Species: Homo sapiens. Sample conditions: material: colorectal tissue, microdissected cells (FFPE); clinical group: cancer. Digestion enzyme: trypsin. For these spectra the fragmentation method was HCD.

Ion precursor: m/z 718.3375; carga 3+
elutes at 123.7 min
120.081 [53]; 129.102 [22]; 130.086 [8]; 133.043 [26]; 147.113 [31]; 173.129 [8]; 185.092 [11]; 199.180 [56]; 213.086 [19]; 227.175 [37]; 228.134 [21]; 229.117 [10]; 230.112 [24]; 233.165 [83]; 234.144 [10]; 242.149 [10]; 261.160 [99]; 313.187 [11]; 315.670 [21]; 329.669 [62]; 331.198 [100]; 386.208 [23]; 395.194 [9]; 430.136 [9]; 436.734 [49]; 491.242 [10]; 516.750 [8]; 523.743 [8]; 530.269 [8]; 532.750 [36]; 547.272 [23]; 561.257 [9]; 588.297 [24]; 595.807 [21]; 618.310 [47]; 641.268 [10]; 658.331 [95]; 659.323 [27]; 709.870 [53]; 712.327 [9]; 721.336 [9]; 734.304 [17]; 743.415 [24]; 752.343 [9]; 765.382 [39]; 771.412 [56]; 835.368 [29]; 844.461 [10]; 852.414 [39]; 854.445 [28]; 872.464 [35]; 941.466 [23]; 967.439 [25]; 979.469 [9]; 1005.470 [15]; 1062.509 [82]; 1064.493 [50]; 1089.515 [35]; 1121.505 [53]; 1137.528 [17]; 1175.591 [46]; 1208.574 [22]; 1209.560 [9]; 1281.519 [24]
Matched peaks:
- immonium F, 120.081
- y1-H2O, 129.102
- y1-NH3, 130.086
- immonium C(cam), 133.043
- y1, 147.113
- int(PS), 185.092
- int(PD), 213.086
- y2, 234.144
- int(QI), 242.149
- y3-H2O, 313.187
- b5(2+), 329.669
- y3, 331.198
- b6(2+), 386.208
- int(C(cam)GPD), 430.136
- b7(2+), 436.734
- b8(2+), 516.750
- y10-H2O(2+), 523.743
- b4, 530.269
- y10(2+), 532.750
- y5, 547.272
- y11(2+), 561.257
- y6, 618.310
- y12(2+), 641.268
- b5, 658.331
- p-H2O(3+), 712.327
- a6, 743.415
- y7, 765.382
- b6, 771.412
- y8-NH3, 835.368
- y8, 852.414
- b7-H2O, 854.445
- b7, 872.464
- y9, 967.439
- y10, 1064.493
- b9, 1089.515
- y11, 1121.505
Candidates, best first:
1. PREFQITC(cam)GPDSFATDPSK	0.99
Molecular formula: C93H141N25O32S
Monoisotopic mass: 2151.9895 Da
Error: +0.5 ppm
Bonds covered: 14 of 18
From protein: Presequence protease, mitochondrial (PITRM1, Q5JRX3)
Protein's organism: Homo sapiens